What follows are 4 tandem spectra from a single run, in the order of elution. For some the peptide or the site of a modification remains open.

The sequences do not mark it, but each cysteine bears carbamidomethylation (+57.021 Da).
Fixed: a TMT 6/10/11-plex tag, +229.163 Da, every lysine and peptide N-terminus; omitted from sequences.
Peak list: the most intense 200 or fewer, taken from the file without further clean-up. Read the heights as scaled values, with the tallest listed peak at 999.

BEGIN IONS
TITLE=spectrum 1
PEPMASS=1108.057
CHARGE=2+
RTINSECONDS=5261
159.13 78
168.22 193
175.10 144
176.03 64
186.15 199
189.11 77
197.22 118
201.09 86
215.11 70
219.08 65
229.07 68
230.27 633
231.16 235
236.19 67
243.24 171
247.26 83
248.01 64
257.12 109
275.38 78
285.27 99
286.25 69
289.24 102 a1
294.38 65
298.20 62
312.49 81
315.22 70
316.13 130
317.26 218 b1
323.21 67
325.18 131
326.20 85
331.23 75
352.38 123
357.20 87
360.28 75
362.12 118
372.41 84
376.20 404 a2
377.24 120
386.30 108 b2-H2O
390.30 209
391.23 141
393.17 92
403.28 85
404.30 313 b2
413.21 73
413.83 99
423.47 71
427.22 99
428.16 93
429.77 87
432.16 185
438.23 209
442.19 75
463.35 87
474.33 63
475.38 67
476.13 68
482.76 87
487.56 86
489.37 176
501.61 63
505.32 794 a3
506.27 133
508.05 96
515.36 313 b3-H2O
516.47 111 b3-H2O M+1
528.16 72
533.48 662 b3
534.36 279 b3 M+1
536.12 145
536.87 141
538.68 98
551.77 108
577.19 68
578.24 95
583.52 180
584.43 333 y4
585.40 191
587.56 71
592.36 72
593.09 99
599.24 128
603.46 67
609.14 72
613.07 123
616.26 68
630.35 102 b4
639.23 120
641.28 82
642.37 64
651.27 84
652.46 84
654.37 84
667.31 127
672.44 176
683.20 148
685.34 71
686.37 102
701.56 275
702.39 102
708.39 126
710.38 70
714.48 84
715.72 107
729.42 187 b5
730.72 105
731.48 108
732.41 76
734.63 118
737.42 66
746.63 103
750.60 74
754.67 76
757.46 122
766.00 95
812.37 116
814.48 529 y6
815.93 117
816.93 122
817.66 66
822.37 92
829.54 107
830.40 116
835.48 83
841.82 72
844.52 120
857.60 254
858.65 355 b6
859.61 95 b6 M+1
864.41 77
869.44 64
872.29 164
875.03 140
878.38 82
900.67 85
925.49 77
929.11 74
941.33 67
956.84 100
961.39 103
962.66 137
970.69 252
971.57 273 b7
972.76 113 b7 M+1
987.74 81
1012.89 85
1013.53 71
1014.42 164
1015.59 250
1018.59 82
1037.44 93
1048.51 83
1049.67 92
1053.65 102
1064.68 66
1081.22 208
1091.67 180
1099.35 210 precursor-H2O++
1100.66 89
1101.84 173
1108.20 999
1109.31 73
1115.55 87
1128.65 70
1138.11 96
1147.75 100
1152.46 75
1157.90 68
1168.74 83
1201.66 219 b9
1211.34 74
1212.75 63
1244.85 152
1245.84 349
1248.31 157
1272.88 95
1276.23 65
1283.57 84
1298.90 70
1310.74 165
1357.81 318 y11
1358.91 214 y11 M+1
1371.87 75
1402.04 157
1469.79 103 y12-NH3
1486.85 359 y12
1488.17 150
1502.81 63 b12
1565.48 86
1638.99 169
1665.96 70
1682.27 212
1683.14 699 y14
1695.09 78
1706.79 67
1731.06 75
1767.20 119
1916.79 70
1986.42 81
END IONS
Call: SSEPVQ[+0.9840]LTEAETEYFVR, probability 0.90; or SSEPVQLTEAETEYFVR selected as M+1, probability 0.05
A deamidated peptide is hard to tell from a heavier isotope of the unmodified one.
PTMs: deamidation on Q6
Elemental formula: C95[13C]4H152N21[15N]O35
Precursor neutral mass: 2214.099 Da

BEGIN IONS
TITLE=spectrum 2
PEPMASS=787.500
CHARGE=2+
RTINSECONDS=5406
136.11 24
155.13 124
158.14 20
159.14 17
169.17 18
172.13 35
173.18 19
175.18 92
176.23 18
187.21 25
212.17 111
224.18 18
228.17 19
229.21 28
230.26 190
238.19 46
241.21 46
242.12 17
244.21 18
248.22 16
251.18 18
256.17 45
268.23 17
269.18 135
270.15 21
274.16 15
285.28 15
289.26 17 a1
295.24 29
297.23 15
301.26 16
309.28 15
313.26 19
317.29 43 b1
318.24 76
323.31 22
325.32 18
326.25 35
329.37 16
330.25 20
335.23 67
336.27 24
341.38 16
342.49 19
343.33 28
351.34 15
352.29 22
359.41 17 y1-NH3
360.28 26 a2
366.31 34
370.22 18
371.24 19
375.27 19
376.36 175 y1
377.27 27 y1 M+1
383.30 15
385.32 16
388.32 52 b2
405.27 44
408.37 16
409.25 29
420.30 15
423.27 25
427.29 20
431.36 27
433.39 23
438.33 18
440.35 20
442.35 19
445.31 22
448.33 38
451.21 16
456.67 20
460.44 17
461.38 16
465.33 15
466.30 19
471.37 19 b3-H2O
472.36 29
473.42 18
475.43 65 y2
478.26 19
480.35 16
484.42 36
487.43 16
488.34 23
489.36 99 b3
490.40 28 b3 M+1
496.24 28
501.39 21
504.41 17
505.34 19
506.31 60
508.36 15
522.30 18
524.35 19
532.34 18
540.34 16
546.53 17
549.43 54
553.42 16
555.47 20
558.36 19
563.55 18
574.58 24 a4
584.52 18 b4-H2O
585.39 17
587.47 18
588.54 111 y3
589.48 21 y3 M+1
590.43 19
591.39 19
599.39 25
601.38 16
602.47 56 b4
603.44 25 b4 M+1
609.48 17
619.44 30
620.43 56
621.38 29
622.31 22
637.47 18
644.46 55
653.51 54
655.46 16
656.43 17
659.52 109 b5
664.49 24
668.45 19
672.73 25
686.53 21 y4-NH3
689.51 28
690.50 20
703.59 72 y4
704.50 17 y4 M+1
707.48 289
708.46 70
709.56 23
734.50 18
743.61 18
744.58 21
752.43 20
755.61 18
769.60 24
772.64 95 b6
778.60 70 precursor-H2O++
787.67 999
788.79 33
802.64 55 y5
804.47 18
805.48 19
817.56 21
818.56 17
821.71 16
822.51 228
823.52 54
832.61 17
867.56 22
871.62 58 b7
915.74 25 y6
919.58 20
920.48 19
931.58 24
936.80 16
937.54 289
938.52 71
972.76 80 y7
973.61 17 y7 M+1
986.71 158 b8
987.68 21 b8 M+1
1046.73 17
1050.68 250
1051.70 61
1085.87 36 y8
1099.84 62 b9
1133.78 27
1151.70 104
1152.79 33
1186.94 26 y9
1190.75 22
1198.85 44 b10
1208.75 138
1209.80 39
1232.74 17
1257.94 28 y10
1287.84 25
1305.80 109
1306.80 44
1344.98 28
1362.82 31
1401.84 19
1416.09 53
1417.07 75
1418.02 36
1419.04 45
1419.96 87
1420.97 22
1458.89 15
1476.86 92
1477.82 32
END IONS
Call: SATLGLVDIVK, probability 0.99
PTMs: only the fixed ones
Elemental formula: C66[13C]8H130N14[15N]2O20
Precursor neutral mass: 1572.985 Da

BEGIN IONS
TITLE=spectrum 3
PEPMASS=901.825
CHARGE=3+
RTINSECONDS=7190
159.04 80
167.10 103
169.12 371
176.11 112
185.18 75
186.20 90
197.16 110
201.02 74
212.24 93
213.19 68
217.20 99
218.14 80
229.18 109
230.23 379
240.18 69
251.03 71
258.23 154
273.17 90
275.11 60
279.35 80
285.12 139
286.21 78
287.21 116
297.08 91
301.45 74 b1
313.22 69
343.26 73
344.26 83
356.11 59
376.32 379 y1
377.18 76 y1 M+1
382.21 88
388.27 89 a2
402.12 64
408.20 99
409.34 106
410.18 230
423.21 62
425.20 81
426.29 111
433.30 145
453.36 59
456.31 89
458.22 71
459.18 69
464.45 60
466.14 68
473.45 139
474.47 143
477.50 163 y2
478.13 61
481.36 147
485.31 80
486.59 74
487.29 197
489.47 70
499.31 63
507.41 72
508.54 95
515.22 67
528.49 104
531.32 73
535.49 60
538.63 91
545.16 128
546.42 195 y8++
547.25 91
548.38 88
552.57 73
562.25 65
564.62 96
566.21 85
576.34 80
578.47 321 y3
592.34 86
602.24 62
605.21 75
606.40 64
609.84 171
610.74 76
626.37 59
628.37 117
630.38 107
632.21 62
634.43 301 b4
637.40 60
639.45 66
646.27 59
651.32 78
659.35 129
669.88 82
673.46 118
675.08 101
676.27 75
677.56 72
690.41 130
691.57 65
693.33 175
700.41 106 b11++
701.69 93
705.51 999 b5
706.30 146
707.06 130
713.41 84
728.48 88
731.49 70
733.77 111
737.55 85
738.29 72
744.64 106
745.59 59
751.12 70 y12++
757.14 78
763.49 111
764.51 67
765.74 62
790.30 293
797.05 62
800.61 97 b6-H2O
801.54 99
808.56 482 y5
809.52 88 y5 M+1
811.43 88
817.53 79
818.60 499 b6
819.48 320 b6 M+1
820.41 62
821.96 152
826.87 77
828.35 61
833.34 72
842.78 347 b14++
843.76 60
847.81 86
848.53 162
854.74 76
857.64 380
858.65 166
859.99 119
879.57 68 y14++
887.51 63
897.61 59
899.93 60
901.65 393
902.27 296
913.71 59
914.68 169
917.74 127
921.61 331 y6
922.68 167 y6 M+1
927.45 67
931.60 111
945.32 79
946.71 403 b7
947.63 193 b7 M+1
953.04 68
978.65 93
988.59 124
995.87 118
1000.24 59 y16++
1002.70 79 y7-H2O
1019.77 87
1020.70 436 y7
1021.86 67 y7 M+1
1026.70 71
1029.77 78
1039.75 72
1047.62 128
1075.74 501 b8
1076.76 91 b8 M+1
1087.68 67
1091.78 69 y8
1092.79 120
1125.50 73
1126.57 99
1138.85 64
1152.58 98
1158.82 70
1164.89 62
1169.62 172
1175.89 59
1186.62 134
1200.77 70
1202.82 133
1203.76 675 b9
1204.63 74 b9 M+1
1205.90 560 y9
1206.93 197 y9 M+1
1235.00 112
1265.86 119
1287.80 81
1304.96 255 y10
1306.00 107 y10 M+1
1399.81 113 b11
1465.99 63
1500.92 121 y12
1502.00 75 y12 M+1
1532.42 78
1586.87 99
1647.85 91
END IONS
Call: AS[+27.9949]AFALQEQPVVNAVIDDTTK, probability 0.75
Precursor neutral mass: 2702.453 Da

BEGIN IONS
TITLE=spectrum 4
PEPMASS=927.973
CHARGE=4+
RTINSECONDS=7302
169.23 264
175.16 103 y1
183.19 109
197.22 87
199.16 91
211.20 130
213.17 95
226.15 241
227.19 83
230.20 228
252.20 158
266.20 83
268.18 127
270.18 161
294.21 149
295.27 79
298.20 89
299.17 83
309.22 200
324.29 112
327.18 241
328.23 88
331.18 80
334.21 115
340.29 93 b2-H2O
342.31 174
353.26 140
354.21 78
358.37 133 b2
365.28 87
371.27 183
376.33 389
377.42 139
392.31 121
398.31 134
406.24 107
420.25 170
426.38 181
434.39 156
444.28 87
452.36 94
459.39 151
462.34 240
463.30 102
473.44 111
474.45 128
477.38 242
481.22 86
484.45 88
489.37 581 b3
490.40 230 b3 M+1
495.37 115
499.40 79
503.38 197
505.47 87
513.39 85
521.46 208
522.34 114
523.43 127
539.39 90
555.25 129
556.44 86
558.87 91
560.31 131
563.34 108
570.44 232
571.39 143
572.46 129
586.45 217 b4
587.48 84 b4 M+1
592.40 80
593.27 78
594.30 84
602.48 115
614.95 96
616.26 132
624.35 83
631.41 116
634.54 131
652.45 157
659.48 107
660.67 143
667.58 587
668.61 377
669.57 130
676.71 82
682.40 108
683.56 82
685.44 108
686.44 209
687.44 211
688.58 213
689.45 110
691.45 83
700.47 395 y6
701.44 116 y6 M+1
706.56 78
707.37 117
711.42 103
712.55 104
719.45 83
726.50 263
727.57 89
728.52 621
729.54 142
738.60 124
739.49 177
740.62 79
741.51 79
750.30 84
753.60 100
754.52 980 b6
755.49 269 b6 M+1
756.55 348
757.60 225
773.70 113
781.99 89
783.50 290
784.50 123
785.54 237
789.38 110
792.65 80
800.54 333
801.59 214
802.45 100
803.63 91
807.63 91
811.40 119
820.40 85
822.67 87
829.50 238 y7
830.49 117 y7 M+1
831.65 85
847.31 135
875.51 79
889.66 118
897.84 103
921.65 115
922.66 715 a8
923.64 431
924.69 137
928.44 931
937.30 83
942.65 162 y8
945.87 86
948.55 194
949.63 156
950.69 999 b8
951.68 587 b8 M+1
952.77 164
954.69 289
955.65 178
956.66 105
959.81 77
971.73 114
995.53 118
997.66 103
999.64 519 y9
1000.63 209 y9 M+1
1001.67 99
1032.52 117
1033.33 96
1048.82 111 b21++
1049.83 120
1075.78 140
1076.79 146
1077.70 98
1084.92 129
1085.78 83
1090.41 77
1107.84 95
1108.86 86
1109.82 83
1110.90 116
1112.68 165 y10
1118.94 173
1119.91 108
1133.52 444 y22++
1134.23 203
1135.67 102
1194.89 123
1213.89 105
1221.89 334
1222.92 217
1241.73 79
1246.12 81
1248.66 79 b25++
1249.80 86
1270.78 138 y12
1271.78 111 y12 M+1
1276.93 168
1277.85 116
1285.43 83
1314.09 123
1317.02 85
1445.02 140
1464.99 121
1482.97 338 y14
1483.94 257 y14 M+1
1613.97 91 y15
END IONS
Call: GAMPPAPVPAGTPAPPGPATMMPDGTLGLT[+27.9949]PPTTER, probability 0.15; or GAMPPAPVPAGTPAPPGPATMMPDGTLGLTPPT[+27.9949]TER, probability 0.10; or GAMPPAPVPAGTPAPPGPATMMPDGTLGLTPPTT[+27.9949]ER, probability 0.10
Localization is not certain.
Precursor neutral mass: 3707.863 Da

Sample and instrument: The origin of the sample is Homo sapiens. The protein sample was treated with trypsin for digestion. Instrument: Orbitrap Fusion; fragmentation: HCD. Fragment masses are of low resolution, good to about 0.5 m/z.